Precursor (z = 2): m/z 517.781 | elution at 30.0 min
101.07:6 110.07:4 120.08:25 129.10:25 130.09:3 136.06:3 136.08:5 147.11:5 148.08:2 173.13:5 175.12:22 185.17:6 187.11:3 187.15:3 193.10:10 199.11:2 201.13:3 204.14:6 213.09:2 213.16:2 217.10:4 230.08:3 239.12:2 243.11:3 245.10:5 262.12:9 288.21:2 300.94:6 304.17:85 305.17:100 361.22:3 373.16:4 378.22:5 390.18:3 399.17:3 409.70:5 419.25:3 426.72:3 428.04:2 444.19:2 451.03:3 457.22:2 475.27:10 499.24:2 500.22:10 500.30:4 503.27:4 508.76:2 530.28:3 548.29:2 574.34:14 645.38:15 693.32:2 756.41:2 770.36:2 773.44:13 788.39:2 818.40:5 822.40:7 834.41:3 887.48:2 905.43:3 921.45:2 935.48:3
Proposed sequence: FNQAVNSVR (confidence 0.99)
Modifications: none | Chemical formula: C44H71N15O14 | Theoretical neutral mass: 1033.5305 Da | Cleavage: one end was not made by the enzyme
Labelled peaks: y1 +R 175.12, y3 +SV 361.22, y4 +N 475.27, y5 +V 574.34, y6 +A 645.38, y7 +Q 773.44, y8 +N 887.48, b2 +FN 262.12, b3 +Q 390.18, y7-NH3 756.41, y7-H2O++ 378.22, b2-NH3 245.10, b3-NH3 373.16, b4-NH3 444.19, immonium Q 101.07, immonium F 120.08

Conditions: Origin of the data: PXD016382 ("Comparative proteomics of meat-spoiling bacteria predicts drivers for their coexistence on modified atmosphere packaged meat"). Experimental condition: material: bacterial cells; medium: meat simulation medium; time: exponential growth phase. Protease for the digest: trypsin. These are HCD spectra acquired on Q Exactive HF-X.